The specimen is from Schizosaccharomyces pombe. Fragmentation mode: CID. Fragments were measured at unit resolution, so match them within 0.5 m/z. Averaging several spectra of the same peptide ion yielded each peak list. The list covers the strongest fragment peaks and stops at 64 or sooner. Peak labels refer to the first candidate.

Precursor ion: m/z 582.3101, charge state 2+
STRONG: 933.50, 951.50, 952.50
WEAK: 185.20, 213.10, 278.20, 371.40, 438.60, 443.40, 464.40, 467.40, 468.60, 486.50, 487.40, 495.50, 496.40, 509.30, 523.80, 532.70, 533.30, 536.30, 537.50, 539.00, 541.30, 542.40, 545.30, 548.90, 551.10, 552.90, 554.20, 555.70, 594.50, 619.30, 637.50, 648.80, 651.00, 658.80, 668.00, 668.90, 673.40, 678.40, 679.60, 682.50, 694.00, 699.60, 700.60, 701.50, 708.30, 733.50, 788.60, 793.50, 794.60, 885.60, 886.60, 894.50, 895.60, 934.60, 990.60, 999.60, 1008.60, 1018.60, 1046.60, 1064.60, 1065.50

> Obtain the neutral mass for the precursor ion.
A neutral mass of 1162.606 Da follows from (m/z − 1.00728) × 2.

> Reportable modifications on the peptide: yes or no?
Modifications to report: none.

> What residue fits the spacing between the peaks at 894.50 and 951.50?
That is a gap of 57.00, so it matches glycine (G) (residue mass 57.02).

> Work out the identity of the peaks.
185.20  a2
213.10  b2
464.40  y3
467.40  y8-H2O++
486.50  b5
487.40  b5 isotope
523.80  y9-H2O++
678.40  y5
679.60  y5 isotope
682.50  b7-H2O
793.50  y6
794.60  y6 isotope
886.60  b8
894.50  y7
895.60  y7 isotope
933.50  y8-H2O
934.60  y8-H2O isotope
951.50  y8
952.50  y8 isotope
999.60  b9-H2O
1064.60  y9
1065.50  y9 isotope

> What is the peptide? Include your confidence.
VLGTDLTWMK
Est. probability: 0.99

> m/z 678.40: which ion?
m/z 678.40, ion y5, the last 5 residues (LTWMK), charge 1+.

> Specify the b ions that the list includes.
b2, b5 and b8.

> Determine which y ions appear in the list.
y3, y5, y6, y7, y8 and y9.